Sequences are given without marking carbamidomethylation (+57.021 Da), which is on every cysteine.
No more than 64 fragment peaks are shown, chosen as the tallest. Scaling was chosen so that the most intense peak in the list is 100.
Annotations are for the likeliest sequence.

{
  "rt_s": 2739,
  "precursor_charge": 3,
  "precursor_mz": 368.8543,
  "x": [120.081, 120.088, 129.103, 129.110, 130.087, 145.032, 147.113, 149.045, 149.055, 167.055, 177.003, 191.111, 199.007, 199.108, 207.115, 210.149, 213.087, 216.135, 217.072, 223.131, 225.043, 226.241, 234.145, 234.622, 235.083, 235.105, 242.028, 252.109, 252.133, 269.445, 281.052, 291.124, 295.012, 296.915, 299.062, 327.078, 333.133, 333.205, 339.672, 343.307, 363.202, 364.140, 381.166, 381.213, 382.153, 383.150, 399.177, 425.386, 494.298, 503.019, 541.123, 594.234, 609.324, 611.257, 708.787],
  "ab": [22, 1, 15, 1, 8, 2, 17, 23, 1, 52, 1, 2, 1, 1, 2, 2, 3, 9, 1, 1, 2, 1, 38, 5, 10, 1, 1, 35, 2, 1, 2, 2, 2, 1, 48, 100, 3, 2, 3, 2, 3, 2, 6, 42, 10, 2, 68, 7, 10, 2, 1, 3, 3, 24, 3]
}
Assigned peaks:
mz,ion
147.11,y1
234.15,y2
381.21,y3
191.11,y3^2+
494.30,y4
609.32,y5
252.11,b2
399.18,b3
611.26,b5
129.10,y1-18
130.09,y1-17
216.14,y2-18
363.20,y3-18
235.08,b2-17
381.17,b3-18
382.15,b3-17
594.23,b5-17
213.09,int(PD)
120.08,Imm-F
Likeliest peptide: NHFPDIFSK
Confidence: 0.99
Monoisotopic mass: 1103.5400 Da
Bonds covered: 7 of 8
Protein's organism: Homo sapiens
Residues whose order the peaks leave open: N1-H2

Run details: The sample material stems from Homo sapiens. Protein digestion was performed with trypsin. Fragmentation was done with HCD.